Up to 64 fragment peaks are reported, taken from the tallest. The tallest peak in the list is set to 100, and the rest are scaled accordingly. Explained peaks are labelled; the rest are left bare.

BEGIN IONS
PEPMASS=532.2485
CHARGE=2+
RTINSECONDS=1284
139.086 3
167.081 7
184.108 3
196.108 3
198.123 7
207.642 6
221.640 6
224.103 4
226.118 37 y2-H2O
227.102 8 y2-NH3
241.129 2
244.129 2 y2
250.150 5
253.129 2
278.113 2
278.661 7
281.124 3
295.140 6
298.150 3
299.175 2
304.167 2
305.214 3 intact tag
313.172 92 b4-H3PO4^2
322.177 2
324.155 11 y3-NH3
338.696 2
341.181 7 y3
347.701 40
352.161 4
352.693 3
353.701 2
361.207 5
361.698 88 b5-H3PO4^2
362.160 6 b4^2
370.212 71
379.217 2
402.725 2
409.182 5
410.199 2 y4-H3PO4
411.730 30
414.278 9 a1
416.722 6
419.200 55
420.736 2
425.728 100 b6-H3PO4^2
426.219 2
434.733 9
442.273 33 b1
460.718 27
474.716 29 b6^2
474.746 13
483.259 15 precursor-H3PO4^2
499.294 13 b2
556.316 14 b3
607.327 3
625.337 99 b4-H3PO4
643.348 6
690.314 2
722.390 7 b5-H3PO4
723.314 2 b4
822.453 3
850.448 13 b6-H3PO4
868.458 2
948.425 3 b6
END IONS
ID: [TMTpro]-HGGS[Phospho]PQP
Chance of being right: 99%
Next best: none found
Mods: a TMTpro tag on the N-terminus and phosphorylation on S4
Calculated monoisotopic mass: 1062.4820 Da
Explained intensity: 61%
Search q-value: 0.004
Protein: Serine/arginine repetitive matrix protein 2 (SRRM2, Q9UQ35)
Species: Homo sapiens
Observed mass: 1062.482 Da
Order taken from the database: none

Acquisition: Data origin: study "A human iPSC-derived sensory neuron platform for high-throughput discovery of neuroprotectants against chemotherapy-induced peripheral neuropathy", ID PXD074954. The material is from Homo sapiens. Recorded for this sample: run type: fraction series; extract: Fe-NTA phosphopeptide enrichment; fraction: 7. For digestion, trypsin was used. MS instrument: Orbitrap Ascend | fragmentation: HCD.